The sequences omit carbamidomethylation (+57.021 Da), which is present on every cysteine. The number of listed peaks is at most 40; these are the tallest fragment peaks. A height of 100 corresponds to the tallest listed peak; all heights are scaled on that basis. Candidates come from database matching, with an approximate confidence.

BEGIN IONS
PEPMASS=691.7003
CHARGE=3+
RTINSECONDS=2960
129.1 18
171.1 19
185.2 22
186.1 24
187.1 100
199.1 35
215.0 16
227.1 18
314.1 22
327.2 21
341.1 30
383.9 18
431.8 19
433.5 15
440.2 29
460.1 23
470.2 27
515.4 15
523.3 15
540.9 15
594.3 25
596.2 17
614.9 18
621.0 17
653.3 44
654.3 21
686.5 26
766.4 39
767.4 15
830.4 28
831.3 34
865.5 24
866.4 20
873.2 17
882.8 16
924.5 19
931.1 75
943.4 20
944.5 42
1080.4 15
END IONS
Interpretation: R[Label:13C(6)15N(4)]STVAQLVQTLEQHDAMK[Label:13C(6)15N(2)]
Confidence: toss-up
Precursor neutral mass: 2072.079 Da
Fragment assignments:
m/z 327.2: a3 or b6++
m/z 383.9: b7++
m/z 433.5: b8++
m/z 540.9: y9++ or y14+++
m/z 653.3: b6
m/z 766.4: b7
m/z 767.4: b7 13C
m/z 865.5: b8
m/z 1080.4: y9

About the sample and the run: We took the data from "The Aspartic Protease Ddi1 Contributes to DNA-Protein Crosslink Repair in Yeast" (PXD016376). The biological source of the sample is Saccharomyces cerevisiae. Chromatin pellets in 8 M urea, reduced/alkylated, Benzonase plus LysC then trypsin digestion, C18 desalting; 50 cm C18 nano-LC (nLC1000) on Orbitrap Fusion, HCD/EThcD fragmentation, ion-trap MS/MS, SILAC quantification. Sample details: material: chromatin fraction. Proteolysis: trypsin. Instrument and fragmentation method: Orbitrap Fusion, HCD. Fragment m/z values are accurate only to about 0.5.